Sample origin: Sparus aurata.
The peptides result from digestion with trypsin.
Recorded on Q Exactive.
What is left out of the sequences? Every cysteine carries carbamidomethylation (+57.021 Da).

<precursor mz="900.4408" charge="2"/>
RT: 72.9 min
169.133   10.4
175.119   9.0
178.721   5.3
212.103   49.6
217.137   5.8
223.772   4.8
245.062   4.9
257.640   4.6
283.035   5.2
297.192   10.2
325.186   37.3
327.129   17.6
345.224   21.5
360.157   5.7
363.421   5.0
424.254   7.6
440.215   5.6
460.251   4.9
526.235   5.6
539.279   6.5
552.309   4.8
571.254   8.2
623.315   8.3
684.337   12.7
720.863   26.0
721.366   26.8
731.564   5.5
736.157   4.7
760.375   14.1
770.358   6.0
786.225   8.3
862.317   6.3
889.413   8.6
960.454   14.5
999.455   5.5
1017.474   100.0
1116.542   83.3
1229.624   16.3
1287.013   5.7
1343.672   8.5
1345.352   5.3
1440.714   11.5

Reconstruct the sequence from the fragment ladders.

Converting the precursor at m/z 900.4408 (2+) to neutral mass gives 1798.867 Da.

The y-ion series, read from the C-terminus, with a start of 19.018 (water plus a proton):
y1 175.119: +156.101 = R
y3 345.224: +170.105 = maybe A + V, or G + L/I; order not shown
y4 460.251: +115.027 = D
y5 623.315: +163.064 = Y
y6 760.375: +137.060 = H
y7 889.413: +129.038 = E
y8 960.454: +71.041 = A
y9 1017.474: +57.020 = G
y10 1116.542: +99.068 = V
y11 1229.624: +113.082 = L/I
y12 1343.672: +114.048 = N
y13 1440.714: +97.042 = P
The gap from the last y ion to the whole peptide (MH+) is 359.16, which corresponds to a stretch that the mass alone does not identify

Take a proton (1.007) as the start and read the b series from the N-terminus:
b? 360.157: +359.150 = a stretch that the mass alone does not identify
b? 571.254: +211.097 = maybe N + P; order not shown
b? 684.337: +113.083 = L/I

The steps fix {359.150}PNLVGAEHYD{170.105}R, where a mass stands for residues that they leave open. L = Leu or Ile.

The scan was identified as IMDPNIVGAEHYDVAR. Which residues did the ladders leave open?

The gap of 359.150 is IMD, calculated 359.151.
The gap of 170.105 is VA, calculated 170.106.
Calculated mass 1798.867 Da; observed 1798.867 Da.

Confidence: almost certain, 99%
Ions assigned: 175.12 is y1, 345.22 is y3, 460.25 is y4, 623.32 is y5, 760.38 is y6, 889.41 is y7, 960.45 is y8, 1017.47 is y9, 1116.54 is y10, 1229.62 is y11, 1343.67 is y12, 1440.71 is y13, 720.86 is y13++, 360.16 is b3, 571.25 is b5, 684.34 is b6, 999.46 is y9-H2O, 217.14 is a2, 212.10 is internal PN, 325.19 is internal PNI, 327.13 is internal DPN, 424.25 is internal PNIV, 440.22 is internal DPNI, 552.31 is internal PNIVGA, 721.37 is y13++ isotope